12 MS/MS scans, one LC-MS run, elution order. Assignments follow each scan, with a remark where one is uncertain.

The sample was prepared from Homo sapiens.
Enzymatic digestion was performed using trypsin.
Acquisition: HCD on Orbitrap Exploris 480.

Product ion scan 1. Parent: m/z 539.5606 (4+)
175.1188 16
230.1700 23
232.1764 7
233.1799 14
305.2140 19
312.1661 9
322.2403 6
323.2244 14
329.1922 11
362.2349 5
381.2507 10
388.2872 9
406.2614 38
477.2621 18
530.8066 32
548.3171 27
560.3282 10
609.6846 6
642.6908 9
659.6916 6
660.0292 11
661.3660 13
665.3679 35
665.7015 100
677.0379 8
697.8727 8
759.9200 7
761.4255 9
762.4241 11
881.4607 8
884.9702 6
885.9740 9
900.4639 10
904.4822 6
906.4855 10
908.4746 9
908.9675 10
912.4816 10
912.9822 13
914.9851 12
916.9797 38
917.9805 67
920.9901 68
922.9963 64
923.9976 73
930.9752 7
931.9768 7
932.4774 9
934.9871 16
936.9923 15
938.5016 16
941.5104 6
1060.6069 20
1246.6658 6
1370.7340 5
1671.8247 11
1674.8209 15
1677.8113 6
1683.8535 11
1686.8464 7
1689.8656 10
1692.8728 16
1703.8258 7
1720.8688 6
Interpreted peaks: y1 = 175.1188, y3 = 329.1922, y4(2+) = 381.2507, y7 = 1060.6069, y7(2+) = 530.8066, y9 = 1246.6658, y10(3+) = 560.3282, b1 = 362.2349, b2 = 477.2621, b5(2+) = 548.3171, b8(2+) = 697.8727, b9(3+) = 609.6846, y3-17 = 312.1661, intact tag = 305.2140
Ranking:
- (+304.21)-GDK(+304.21)GEP(+15.99)GEK(+304.21)GPR (70%)
- other (30%)

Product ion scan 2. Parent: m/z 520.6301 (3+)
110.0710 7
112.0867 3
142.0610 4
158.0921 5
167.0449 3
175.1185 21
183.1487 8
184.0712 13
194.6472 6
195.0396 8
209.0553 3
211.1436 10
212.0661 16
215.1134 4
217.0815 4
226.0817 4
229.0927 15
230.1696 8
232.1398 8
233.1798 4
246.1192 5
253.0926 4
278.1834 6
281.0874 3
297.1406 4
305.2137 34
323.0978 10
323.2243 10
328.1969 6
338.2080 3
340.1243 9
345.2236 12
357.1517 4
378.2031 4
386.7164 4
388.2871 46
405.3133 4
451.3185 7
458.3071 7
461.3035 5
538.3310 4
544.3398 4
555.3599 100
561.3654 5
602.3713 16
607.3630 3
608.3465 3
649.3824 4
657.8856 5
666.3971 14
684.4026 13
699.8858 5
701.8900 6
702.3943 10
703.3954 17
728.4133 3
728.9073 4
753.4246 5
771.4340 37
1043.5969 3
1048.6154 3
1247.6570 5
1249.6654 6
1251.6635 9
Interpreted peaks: y1 = 175.1185, y2 = 232.1398, y3 = 345.2236, y4 = 458.3071, y5 = 555.3599, y5(2+) = 278.1834, y6 = 684.4026, y7 = 771.4340, y8(2+) = 602.3713, y9(2+) = 666.3971, b2 = 229.0927, b3 = 357.1517, y1-17 = 158.0921, y2-17 = 215.1134, y3-17 = 328.1969, y5-17 = 538.3310, y7-18 = 753.4246, y9-17(2+) = 657.8856, b2-17 = 212.0661, b3-17 = 340.1243, b4-17(2+) = 386.7164, PL-28 internal = 183.1487, PL internal = 211.1436, SE internal = 217.0815, QK(+304.21) internal = 561.3654, K(+304.21)SE internal = 649.3824, imm(R-17) = 112.0867, intact tag = 305.2137
Ranking:
- NNQK(+304.21)SEPLIGR (99%)
Error: -4.3 ppm; Order not fixed by the main ion series: none

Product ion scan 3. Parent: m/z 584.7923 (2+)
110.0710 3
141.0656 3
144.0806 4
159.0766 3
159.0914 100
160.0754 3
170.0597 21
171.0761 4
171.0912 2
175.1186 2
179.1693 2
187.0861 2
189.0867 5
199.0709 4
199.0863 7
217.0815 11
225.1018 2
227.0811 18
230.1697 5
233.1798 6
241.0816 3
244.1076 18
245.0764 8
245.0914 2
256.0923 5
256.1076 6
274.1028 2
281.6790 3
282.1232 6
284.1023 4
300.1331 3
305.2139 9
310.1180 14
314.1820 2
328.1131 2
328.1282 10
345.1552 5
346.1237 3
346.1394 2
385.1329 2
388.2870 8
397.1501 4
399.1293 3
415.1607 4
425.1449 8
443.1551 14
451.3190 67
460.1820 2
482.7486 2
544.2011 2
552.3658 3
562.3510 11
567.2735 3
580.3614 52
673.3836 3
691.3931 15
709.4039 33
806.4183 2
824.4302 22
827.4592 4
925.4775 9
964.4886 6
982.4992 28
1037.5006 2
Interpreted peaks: y1 = 451.3190, y2 = 580.3614, y3 = 709.4039, y4 = 824.4302, y5 = 925.4775, y6 = 982.4992, b2 = 244.1076, b3 = 345.1552, b4 = 460.1820, y2-18 = 562.3510, y3-18 = 691.3931, y4-18 = 806.4183, y6-18 = 964.4886, y6-18(2+) = 482.7486, GT-18 internal = 141.0656, GT internal = 159.0766, TD-28 internal = 189.0867, TD-18 internal = 199.0709, TD internal = 217.0815, DE internal = 245.0764, GTD-18 internal = 256.0923, GTD internal = 274.1028, TDE-18 internal = 328.1131, TDE internal = 346.1237, imm(W) = 159.0914, intact tag = 305.2139
Ranking:
- WGTDEEK(+304.21) (99%)
Error: -2.7 ppm; Order not fixed by the main ion series: none

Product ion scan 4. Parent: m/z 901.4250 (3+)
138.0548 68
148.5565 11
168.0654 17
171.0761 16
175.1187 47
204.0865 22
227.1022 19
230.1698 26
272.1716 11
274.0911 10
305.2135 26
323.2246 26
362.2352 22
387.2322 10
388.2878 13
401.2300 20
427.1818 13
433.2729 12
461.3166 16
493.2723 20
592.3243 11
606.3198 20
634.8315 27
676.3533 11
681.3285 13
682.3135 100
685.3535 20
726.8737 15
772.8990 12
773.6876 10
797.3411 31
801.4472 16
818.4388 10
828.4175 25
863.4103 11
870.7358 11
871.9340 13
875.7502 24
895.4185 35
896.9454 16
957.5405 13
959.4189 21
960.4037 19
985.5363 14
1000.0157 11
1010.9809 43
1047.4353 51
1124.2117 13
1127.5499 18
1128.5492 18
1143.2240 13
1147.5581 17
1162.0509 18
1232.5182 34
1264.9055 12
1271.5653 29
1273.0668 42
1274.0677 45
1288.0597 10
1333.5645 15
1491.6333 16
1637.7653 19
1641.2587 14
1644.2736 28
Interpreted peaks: y1 = 175.1187, y5 = 682.3135, y6 = 797.3411, y7 = 960.4037, y8 = 1047.4353, y10 = 1232.5182, y11 = 1333.5645, y13 = 1491.6333, b1 = 461.3166, b5 = 801.4472, b5(2+) = 401.2300, b7 = 985.5363, b7(2+) = 493.2723, b9(2+) = 606.3198, b10(2+) = 634.8315, b11(2+) = 685.3535, b14(2+) = 828.4175, b15(2+) = 871.9340, b17(2+) = 1010.9809, b11-18(2+) = 676.3533, b12-18(2+) = 726.8737, a7 = 957.5405, prec-18(3+) = 895.4185, EP internal = 227.1022, intact tag = 305.2135
Ranking:
- (+304.21)-RPGGEPSPEGTTGQSYN(+0.98)QYSQ(+0.98)R (65%)
- (+304.21)-RPGGEPSPEGTTGQSYN(+0.98)Q(+0.98)YSQR (35%)
Positional isomers that this scan does not fully resolve.

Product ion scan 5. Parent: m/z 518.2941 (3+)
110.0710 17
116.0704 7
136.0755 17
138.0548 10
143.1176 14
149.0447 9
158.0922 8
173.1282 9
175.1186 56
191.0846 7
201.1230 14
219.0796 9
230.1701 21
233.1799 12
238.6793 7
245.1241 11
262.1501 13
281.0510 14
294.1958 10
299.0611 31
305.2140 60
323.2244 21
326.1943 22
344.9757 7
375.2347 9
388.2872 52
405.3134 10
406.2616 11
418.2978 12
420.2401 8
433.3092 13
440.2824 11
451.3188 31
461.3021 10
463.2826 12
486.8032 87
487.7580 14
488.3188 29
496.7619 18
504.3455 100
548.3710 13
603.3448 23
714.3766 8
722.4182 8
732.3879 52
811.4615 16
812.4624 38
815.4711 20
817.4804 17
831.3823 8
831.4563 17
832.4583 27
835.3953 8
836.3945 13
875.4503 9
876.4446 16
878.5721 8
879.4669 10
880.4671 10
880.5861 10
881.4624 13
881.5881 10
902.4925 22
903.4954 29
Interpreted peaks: y1 = 175.1186, y2 = 262.1501, y3 = 375.2347, y4 = 488.3188, y5 = 603.3448, y6 = 732.3879, y7 = 831.4563, y8 = 902.4925, b2 = 504.3455, b3(2+) = 326.1943, b4 = 722.4182, y1-17 = 158.0922, y2-17 = 245.1241, y6-18 = 714.3766, a1 = 405.3134, intact tag = 305.2140
Ranking:
- K(+304.21)AM(+15.99)AVEDIISR (65%)
- (+304.21)-KAM(+15.99)AVEDIISR (30%)
Positional isomers that this scan does not fully resolve.

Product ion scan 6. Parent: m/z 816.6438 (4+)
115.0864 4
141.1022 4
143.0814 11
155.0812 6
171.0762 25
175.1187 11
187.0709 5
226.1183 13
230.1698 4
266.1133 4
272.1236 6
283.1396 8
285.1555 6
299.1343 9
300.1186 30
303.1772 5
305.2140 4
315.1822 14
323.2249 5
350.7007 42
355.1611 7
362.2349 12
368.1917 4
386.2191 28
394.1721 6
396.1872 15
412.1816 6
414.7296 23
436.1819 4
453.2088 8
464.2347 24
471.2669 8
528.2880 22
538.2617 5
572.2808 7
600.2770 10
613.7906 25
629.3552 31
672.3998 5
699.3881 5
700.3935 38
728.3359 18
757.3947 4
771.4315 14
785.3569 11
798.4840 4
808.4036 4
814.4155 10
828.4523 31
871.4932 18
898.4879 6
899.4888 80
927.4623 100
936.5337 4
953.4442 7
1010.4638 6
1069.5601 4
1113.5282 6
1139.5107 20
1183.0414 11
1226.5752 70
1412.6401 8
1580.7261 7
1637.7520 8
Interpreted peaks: y1 = 175.1187, y3 = 303.1772, y5 = 471.2669, y6 = 528.2880, y8 = 757.3947, y9 = 814.4155, y10 = 927.4623, y10(2+) = 464.2347, y12 = 1113.5282, y13 = 1226.5752, y13(2+) = 613.7906, y15 = 1412.6401, y17 = 1580.7261, y18 = 1637.7520, y25(2+) = 1183.0414, b1 = 362.2349, b4 = 629.3552, b5 = 700.3935, b6 = 771.4315, b7 = 828.4523, b8 = 899.4888, b10 = 1069.5601, a5 = 672.3998, a8 = 871.4932, AA-28 internal = 115.0864, AA internal = 143.0814, GP internal = 155.0812, P(+15.99)G internal = 171.0762, GE internal = 187.0709, PQ internal = 226.1183, GPQ internal = 283.1396, P(+15.99)GQ internal = 299.1343, GEP(+15.99) internal = 300.1186, PAGE internal = 355.1611, P(+15.99)GPQ internal = 396.1872, P(+15.99)GPQG internal = 453.2088, P(+15.99)GPQGF internal = 600.2770, intact tag = 305.2140
Ranking:
- (+304.21)-GPP(+15.99)GAAGAP(+15.99)GPQGFQGPAGEP(+15.99)GEP(+15.99)GQTGPAGAR (70%)
- other (30%)

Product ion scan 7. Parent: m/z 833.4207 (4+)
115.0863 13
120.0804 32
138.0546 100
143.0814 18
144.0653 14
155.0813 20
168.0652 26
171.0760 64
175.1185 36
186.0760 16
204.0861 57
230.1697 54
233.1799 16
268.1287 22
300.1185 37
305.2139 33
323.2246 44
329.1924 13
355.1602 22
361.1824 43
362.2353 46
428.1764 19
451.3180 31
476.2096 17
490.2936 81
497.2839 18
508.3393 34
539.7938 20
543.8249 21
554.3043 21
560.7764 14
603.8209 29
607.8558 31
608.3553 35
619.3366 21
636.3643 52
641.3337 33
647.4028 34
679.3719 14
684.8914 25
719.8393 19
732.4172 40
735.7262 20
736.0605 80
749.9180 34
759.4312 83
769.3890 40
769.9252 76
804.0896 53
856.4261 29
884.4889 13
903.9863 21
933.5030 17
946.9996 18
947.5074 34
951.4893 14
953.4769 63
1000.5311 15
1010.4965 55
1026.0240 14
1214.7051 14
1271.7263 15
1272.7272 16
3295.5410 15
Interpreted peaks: y1 = 175.1185, y3 = 329.1924, y7 = 641.3337, y11 = 953.4769, y12 = 1010.4965, b1 = 362.2353, y8-17(2+) = 361.1824, y13-18(2+) = 560.7764, b7-17 = 1000.5311, imm(F) = 120.0804, intact tag = 305.2139
Ranking:
- (+304.21)-GHRGFTGLQ(+0.98)GLPGPPGPSGDQGASGPAGPSGPR with an M+2 precursor (25%)
- (+304.21)-GHRGFTGLQGLPGPPGPSGDQ(+0.98)GASGPAGPSGPR with an M+2 precursor (20%)
- (+304.21)-GHRGFTGLQGLPGPPGPSGDQGASGPAGPSGPR with an M+3 precursor (10%)
- other (45%)
A deamidated peptide is hard to tell from a heavier isotope of the unmodified one.

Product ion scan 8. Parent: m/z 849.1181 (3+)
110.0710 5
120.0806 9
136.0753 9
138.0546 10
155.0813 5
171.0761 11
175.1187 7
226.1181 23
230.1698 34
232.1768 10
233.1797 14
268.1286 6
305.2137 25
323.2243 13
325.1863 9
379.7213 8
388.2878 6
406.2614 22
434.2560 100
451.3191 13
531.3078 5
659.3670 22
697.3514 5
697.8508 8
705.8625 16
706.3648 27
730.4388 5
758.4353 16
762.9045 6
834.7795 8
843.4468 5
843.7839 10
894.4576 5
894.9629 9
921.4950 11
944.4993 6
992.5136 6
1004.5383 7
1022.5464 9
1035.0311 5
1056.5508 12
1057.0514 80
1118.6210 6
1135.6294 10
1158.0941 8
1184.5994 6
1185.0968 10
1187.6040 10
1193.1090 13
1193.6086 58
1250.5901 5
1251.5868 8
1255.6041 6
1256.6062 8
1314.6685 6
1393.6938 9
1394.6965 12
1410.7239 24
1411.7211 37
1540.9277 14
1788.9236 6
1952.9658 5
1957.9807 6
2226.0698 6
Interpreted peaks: y1 = 451.3191, y9 = 1410.7239, y9(2+) = 705.8625, y12(2+) = 894.4576, y15(2+) = 1056.5508, b1 = 434.2560, b2 = 531.3078, b3 = 659.3670, b4 = 758.4353, b5 = 921.4950, b6 = 1022.5464, b7 = 1135.6294, y9-17 = 1393.6938, y9-17(2+) = 697.3514, b6-18 = 1004.5383, a1 = 406.2614, a4 = 730.4388, prec-17(3+) = 843.4468, PQV internal = 325.1863, imm(Y) = 136.0753, intact tag = 305.2137, y9-17(2+)+i = 697.8508, y9(2+)+i = 706.3648, prec-17(3+)+i = 843.7839, y12(2+)+i = 894.9629, y9-17+i = 1394.6965, y9+i = 1411.7211
Ranking:
- (+304.21)-EPQVYTLPPSREEM(+31.99)TK(+304.21) (85%)
- other (15%)
Error: -2.6 ppm; Order not fixed by the main ion series: P8-T15

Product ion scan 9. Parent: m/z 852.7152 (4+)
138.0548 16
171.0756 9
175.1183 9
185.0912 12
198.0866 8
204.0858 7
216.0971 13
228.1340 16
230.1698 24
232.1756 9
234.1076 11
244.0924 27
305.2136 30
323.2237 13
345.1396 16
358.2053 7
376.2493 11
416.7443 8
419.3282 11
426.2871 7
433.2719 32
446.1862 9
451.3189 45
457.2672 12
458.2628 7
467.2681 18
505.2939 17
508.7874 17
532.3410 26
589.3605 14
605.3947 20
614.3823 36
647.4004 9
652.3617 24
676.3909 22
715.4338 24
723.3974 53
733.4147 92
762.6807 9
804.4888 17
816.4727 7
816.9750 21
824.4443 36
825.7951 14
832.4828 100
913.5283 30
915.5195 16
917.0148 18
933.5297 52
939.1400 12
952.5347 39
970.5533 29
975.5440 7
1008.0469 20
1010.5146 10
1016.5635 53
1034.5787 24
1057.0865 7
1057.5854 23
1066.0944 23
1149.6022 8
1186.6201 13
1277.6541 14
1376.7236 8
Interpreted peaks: y1 = 451.3189, y2 = 614.3823, y3 = 715.4338, y4 = 816.4727, y5 = 913.5283, y5(2+) = 457.2672, y6 = 970.5533, y7 = 1057.5854, y8 = 1186.6201, y11(2+) = 917.0148, y12(2+) = 952.5347, y13(2+) = 1016.5635, y14(2+) = 1066.0944, b1 = 433.2719, b2 = 532.3410, b3 = 589.3605, b4 = 676.3909, b5 = 733.4147, b6 = 832.4828, b7 = 933.5297, b8 = 1034.5787, b9 = 1149.6022, b10 = 1277.6541, b11 = 1376.7236, y13-17(2+) = 1008.0469, y14-18(2+) = 1057.0865, b7-18 = 915.5195, a6 = 804.4888, DQ-28 internal = 216.0971, QV internal = 228.1340, DQ internal = 244.0924, TDQ internal = 345.1396, TTDQ internal = 446.1862, E(+14.02)AK(+304.21) internal = 647.4004, intact tag = 305.2136
Ranking:
- (+304.21)-QVGSGVTTDQVQAE(+14.02)AK(+304.21)ESGPTTYK(+304.21) (60%)
- (+304.21)-QVGSGVTTDQVQAEAK(+304.21)E(+14.02)SGPTTYK(+304.21) (25%)
Positional isomers that this scan does not fully resolve.

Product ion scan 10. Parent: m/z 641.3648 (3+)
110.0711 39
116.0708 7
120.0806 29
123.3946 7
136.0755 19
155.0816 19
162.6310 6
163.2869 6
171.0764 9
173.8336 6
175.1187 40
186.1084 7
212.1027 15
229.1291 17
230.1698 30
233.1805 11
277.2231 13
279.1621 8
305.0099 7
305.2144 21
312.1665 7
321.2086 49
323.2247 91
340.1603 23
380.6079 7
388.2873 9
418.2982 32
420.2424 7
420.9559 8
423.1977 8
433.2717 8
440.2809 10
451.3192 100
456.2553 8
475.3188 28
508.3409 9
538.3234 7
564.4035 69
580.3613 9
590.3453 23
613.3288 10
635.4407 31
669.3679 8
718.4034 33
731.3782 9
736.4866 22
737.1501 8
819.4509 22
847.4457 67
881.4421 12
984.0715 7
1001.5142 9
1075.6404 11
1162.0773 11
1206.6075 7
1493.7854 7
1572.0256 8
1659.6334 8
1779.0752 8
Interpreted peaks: y1 = 451.3192, y2 = 564.4035, y3 = 635.4407, y4 = 736.4866, y8 = 1075.6404, y8(2+) = 538.3234, b1 = 418.2982, b2 = 475.3188, b3 = 590.3453, b4 = 718.4034, b5 = 847.4457, b7 = 1001.5142, a5 = 819.4509, PGG internal = 212.1027, PGGQ internal = 340.1603, intact tag = 305.2144
Ranking:
- (+304.21)-LGN(+0.98)QEPGGQTALK(+304.21) (98%)
Error: -2.1 ppm; Order not fixed by the main ion series: P6-G7, G8-Q9

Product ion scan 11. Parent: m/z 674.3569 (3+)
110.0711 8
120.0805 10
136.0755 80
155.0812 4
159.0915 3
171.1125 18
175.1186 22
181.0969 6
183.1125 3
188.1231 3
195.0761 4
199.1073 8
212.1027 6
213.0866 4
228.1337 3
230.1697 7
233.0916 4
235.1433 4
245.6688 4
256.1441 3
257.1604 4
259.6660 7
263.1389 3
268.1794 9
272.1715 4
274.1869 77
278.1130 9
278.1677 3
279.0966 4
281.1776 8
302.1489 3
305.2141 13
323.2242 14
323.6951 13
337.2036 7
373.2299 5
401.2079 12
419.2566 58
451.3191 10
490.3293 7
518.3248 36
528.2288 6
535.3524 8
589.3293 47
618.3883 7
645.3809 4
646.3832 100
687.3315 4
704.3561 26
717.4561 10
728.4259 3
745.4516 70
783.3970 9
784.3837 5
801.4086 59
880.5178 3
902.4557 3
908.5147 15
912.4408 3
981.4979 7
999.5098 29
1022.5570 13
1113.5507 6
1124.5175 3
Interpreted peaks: y1 = 175.1186, y2 = 274.1869, y5 = 589.3293, y6 = 704.3561, y7 = 801.4086, y7(2+) = 401.2079, y8 = 902.4557, y9 = 999.5098, y10 = 1113.5507, b1 = 419.2566, b2 = 518.3248, b3 = 646.3832, b4 = 745.4516, b5 = 908.5147, b6 = 1022.5570, y2-17 = 257.1604, y6-17 = 687.3315, y7-18 = 783.3970, y7-17 = 784.3837, y9-18 = 981.4979, b4-17 = 728.4259, a2 = 490.3293, a3 = 618.3883, a4 = 717.4561, a5 = 880.5178, PT-28 internal = 171.1125, PT-18 internal = 181.0969, PT internal = 199.1073, NP internal = 212.1027, PN(+0.98) internal = 213.0866, VQ internal = 228.1337, VY-28 internal = 235.1433, VY internal = 263.1389, YN internal = 278.1130, PN(+0.98)SLD internal = 528.2288, imm(Y) = 136.0755, intact tag = 305.2141
Ranking:
- (+304.21)-NVQVYNPTPN(+0.98)SLDVR (99%)
Error: -3.0 ppm; Order not fixed by the main ion series: S11-D13

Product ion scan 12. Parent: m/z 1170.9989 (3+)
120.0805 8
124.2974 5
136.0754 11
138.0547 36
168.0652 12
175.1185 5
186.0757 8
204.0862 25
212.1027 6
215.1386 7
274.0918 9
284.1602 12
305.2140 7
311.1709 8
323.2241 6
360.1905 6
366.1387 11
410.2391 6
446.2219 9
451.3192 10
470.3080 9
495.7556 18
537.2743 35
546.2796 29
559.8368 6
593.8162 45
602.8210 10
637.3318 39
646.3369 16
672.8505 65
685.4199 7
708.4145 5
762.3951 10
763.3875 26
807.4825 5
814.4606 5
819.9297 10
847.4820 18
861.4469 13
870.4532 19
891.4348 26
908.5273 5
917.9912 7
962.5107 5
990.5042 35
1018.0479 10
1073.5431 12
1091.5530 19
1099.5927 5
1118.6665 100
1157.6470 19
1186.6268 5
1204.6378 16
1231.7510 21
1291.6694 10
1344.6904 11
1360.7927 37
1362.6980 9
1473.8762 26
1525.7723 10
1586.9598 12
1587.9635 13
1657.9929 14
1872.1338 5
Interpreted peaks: y1 = 175.1185, y4 = 470.3080, y6 = 708.4145, y7 = 807.4825, y8 = 908.5273, y10 = 1118.6665, y10(2+) = 559.8368, y11 = 1231.7510, y12 = 1360.7927, y13 = 1473.8762, y14 = 1586.9598, y15 = 1657.9929, y17 = 1872.1338, b5 = 762.3951, b6 = 891.4348, b7 = 990.5042, b8 = 1091.5530, b9 = 1204.6378, b10 = 1291.6694, b11 = 1362.6980, b12 = 1525.7723, b8-18 = 1073.5431, b9-18 = 1186.6268, b11-18 = 1344.6904, a7 = 962.5107, TL internal = 215.1386, imm(Y) = 136.0754, intact tag = 305.2140, y14+i = 1587.9635
Ranking:
- (+304.21)-GGVEDEVTLSAYITIALLEIPLTVTHPVVR with an M+1 precursor (99%)
Order not fixed by the main ion series: G1-D5, T14-I15, P21-L22, T25-H26, P27-V29